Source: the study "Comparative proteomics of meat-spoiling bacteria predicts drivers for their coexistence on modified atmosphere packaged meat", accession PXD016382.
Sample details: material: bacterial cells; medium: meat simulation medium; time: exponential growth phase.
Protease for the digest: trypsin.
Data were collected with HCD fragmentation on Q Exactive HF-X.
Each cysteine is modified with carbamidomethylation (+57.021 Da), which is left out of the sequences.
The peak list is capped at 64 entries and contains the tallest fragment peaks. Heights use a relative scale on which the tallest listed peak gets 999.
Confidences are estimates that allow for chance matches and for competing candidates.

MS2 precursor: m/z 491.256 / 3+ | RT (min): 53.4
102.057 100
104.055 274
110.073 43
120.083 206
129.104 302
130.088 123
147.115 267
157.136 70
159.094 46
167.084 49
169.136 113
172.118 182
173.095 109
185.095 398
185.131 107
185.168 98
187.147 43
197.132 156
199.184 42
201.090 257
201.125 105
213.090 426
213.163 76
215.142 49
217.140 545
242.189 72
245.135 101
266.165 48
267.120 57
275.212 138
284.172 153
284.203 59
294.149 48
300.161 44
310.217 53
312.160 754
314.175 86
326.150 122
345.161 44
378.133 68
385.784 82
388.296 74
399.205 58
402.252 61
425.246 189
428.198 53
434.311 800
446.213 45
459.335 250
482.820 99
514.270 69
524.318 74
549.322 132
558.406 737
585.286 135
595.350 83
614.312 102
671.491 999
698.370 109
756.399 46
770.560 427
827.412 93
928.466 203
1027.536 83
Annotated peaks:
* 217.140 = a2
* 129.104 = y1-H2O
* 104.055 = imm M
* 147.115 = y1
* 928.466 = y7
* 284.172 = y2
* 585.286 = y4
* 130.088 = y1-NH3
* 698.370 = y5
* 614.312 = y10 2+
* 245.135 = b2
* 102.057 = imm E
* 827.412 = y6
* 314.175 = int(LAE)
* 1027.536 = y8
* 514.270 = y8 2+
* 399.205 = y3
* 266.165 = y2-H2O
* 159.094 = imm W
* 300.161 = int(AEV)
* 110.073 = imm H
Proposed peptides:
  MLAEVTELWDHK | very high
Chemical formula: C66H102N16O20S | Theoretical neutral mass: 1470.7177 Da | Bond coverage: 9 of 11 | Source protein: DUF910 domain-containing protein (yqgQ, A0A1D2KQ53) | Protein positions: 30-41 | Protein's organism: Brochothrix thermosphacta | Neutral mass: 1470.746 Da